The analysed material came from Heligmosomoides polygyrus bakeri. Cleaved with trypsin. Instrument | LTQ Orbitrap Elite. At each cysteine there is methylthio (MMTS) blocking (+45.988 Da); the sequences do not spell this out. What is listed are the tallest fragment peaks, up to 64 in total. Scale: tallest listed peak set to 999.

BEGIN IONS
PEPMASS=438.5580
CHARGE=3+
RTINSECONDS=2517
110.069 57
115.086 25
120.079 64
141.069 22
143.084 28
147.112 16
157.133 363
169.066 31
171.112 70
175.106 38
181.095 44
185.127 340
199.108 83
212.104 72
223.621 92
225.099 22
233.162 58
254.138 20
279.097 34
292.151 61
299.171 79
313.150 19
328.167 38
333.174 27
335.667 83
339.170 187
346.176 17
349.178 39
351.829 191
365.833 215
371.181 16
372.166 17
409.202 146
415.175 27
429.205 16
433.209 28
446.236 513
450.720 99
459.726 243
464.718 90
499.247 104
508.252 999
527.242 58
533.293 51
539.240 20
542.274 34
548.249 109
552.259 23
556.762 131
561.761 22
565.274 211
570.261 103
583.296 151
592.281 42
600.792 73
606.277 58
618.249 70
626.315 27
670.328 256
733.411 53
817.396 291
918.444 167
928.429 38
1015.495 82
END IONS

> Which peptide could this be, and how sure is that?
1. LANPTFSHPSSR - 0.99

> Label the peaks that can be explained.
{"110.069": "imm. H", "120.079": "imm. F", "157.133": "a2", "171.112": "int(PT-CO)", "185.127": "b2", "199.108": "int(PT)", "212.104": "int(NP)", "223.621": "y4(2+)", "225.099": "int(SH)", "292.151": "y5(2+)", "299.171": "b3", "313.150": "int(NPT)", "328.167": "int(PTF-H2O)", "335.667": "y6(2+)", "339.170": "y9(3+)", "346.176": "int(PTF)", "372.166": "int(FSH)", "409.202": "y7(2+)", "433.209": "int(PTFS)", "446.236": "y4", "450.720": "y8-H2O(2+)", "459.726": "y8(2+)", "499.247": "y9-H2O(2+)", "508.252": "y9(2+)", "556.762": "y10-NH3(2+)", "561.761": "b11-NH3(2+)", "565.274": "y10(2+)", "583.296": "y5", "592.281": "y11-NH3(2+)", "600.792": "y11(2+)", "670.328": "y6", "817.396": "y7", "918.444": "y8", "1015.495": "y9"}